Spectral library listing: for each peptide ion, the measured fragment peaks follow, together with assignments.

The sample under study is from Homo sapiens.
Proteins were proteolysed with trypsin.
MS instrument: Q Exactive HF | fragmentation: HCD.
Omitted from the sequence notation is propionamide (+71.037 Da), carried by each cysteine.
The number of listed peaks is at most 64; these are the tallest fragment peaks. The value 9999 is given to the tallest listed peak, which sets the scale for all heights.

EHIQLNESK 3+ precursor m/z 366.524
<84.045, 3112> "immonium E-H2O"
<84.081, 3178> "immonium K-NH3"
<86.097, 9999> "immonium L/I"
<87.056, 901> "immonium N"
<101.071, 592> "immonium Q"
<102.055, 1420> "a1"
<110.071, 702> "immonium H"
<113.071, 5273>
<120.081, 543>
<129.102, 3640> "y1-H2O"
<130.065, 851>
<130.086, 1671> "y1-NH3"
<132.081, 1299>
<136.076, 1205>
<147.113, 2722> "y1"
<159.092, 3369>
<161.074, 2313>
<169.133, 2702>
<170.060, 4995>
<175.119, 1225>
<189.069, 701>
<197.128, 1640>
<201.123, 578>
<217.064, 2602>
<220.108, 931>
<221.103, 808>
<227.102, 688>
<231.626, 464>
<234.144, 2107> "y2"
<243.649, 586>
<245.058, 671>
<249.098, 2890> "b2-H2O"
<251.628, 782>
<258.144, 1374>
<267.108, 2658> "b2"
<272.165, 6142>
<276.155, 1394>
<279.655, 583>
<301.187, 718>
<305.128, 584>
<315.144, 741>
<317.185, 561>
<325.152, 909>
<345.175, 1183> "y3-H2O"
<347.203, 3632>
<357.149, 968>
<362.181, 1271> "b3-H2O"
<363.190, 620> "y3"
<379.208, 687> "internal HIQ"
<380.191, 2199> "b3"
<381.180, 1015>
<387.187, 695>
<397.219, 604>
<442.192, 488>
<446.271, 2130>
<460.203, 1027> "y4-NH3"
<477.229, 1065> "y4"
<480.246, 1637>
<486.293, 1174>
<490.239, 997> "b4-H2O"
<502.251, 1384>
<508.250, 998> "b4"
<543.324, 4787>
<544.242, 897>
Est. probability: 0.99

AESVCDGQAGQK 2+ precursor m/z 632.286
<91.880, 563>
<101.071, 571> "immonium Q"
<102.055, 1722> "immonium E"
<104.017, 947>
<113.867, 362>
<129.102, 924> "y1-H2O"
<147.058, 2390>
<147.113, 731> "y1"
<147.711, 430>
<155.081, 1748>
<159.101, 539>
<159.113, 4113> "internal SV-CO"
<163.187, 358>
<166.656, 365>
<173.092, 6338> "a2"
<175.119, 789>
<183.078, 374> "b2-H2O"
<187.109, 656> "internal SV"
<199.072, 641>
<201.087, 7665> "b2"
<232.141, 918>
<270.108, 4839> "b3-H2O"
<275.171, 480> "y2"
<288.119, 4645> "b3"
<298.876, 483>
<332.192, 2520> "y3"
<341.182, 1384>
<367.664, 459>
<369.177, 1720> "b4-H2O"
<403.230, 3478> "y4"
<439.194, 2171> "y8++"
<457.273, 392>
<475.162, 608> "internal CDGQ"
<531.290, 414> "y5"
<588.309, 3641> "y6"
<622.221, 1798>
<703.329, 3252> "y7"
<757.341, 674>
<758.330, 605>
<774.335, 506>
<860.359, 691> "y8-NH3"
<877.381, 9999> "y8"
<879.378, 637>
<976.440, 801>
<1063.472, 2380>
Est. probability: 0.99